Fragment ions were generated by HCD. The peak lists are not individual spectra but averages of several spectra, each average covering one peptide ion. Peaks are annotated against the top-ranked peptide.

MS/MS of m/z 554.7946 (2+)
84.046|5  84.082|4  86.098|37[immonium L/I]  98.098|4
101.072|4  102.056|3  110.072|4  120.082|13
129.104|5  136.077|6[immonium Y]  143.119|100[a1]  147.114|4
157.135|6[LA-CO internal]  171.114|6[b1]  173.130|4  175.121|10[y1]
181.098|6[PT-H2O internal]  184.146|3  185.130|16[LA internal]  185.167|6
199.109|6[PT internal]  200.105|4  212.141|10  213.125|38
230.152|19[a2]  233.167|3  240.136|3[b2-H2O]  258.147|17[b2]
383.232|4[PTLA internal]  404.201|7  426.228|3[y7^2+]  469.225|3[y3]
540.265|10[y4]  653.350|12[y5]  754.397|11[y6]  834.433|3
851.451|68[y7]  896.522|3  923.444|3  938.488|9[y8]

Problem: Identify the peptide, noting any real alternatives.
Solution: (+57.02)-LSPTLAMYR
Reliability: almost certain
Lower-ranked matches: none in contention

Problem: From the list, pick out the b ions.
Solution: b1 and b2.